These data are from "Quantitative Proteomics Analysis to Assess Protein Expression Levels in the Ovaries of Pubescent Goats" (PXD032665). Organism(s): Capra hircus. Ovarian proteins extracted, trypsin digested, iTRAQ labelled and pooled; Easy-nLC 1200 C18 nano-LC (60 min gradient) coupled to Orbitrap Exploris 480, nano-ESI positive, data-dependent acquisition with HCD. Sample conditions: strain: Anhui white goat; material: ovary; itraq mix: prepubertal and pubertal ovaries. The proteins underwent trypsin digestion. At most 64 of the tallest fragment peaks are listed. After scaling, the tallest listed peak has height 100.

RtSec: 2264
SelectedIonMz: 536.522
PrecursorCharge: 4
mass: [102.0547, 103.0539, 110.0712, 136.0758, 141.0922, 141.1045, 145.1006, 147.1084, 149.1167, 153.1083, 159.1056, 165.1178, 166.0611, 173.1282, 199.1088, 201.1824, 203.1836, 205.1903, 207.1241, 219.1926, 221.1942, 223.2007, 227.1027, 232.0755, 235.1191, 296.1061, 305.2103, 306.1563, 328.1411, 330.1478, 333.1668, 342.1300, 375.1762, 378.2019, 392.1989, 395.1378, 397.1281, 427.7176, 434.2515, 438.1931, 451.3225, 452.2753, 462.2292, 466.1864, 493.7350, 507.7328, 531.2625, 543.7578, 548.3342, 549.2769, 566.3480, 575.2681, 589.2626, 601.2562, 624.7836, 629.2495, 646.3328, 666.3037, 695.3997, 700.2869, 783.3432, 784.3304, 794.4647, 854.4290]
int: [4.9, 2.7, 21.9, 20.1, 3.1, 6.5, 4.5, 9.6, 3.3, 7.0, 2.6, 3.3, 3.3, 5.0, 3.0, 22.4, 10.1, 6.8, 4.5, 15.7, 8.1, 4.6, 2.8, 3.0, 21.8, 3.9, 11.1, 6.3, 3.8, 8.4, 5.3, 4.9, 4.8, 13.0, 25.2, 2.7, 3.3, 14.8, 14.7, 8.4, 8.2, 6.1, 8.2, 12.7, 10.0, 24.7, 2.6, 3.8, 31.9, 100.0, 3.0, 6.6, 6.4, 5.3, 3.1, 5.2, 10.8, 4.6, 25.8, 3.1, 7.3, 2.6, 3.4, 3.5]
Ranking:
1. (+304.21)-EDPHAC(+57.02)YATVFD(-18.01)K(+304.21): fairly high, 90%
Modifications: an iTRAQ 8-plex tag on the N-terminus, carbamidomethylation on C6, dehydration on D12 and an iTRAQ 8-plex tag on K13; Chemical formula: C82[13C]14H143N23[15N]2O28S; Monoisotopic mass: 2142.0665 Da; Explained intensity: 63%; Cleavages seen: 12 of 12; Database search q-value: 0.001; Observed mass: 2142.059 Da
Assigned peaks: 451.3225 [y1], 548.3342 [y2], 695.3997 [y3], 794.4647 [y4], 434.2515 [b1], 549.2769 [b2], 646.3328 [b3], 392.1989 [b4(2+)], 854.4290 [b5], 427.7176 [b5(2+)], 507.7328 [b6(2+)], 589.2626 [b7(2+)], 624.7836 [b8(2+)], 531.2625 [b2-18], 666.3037 [b9-18(2+)], 207.1241 [internal-PH-28], 232.0755 [internal-AC(+57.02)], 235.1191 [internal-PH], 306.1563 [internal-PHA], 395.1378 [internal-AC(+57.02)Y], 466.1864 [internal-PHAC(+57.02)], 629.2495 [internal-PHAC(+57.02)Y], 700.2869 [internal-PHAC(+57.02)YA], 102.0547 [immonium E], 110.0712 [immonium H], 136.0758 [immonium Y], 305.2103 [tag ion]